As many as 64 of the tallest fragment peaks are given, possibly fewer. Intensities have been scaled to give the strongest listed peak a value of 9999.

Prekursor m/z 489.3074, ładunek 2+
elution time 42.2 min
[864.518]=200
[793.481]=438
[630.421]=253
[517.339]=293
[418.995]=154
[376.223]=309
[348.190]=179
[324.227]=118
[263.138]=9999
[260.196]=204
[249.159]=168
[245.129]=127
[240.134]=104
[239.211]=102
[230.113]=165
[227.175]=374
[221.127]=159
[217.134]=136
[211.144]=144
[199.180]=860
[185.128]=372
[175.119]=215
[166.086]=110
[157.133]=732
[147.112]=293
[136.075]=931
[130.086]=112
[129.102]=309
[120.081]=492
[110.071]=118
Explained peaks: 147.112 = y1; 260.196 = y2; 517.339 = y5; 630.421 = y6; 793.481 = y7; 864.518 = y8; 185.128 = b2; 348.190 = b3; 129.102 = y1-18; 130.086 = y1-17; 157.133 = a2; 136.075 = Y immonium
Candidate: LAYLASVLK (very strong, 99%)
Formula: C47H80N10O12
Error: +4.6 ppm
Bond coverage: 6 of 8
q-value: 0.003
Precursor neutral mass: 976.600 Da
Order not fixed by the main ion series: A5-V7

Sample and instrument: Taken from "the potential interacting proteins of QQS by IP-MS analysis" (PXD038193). The material is from Arabidopsis thaliana. The sample: material: anthers; time: flower stage 12-15; genotype: QQS overexpression (35S:QQS-Flag); extract: anti-FLAG immunoprecipitation. Protease used: trypsin. These are HCD spectra acquired on LTQ.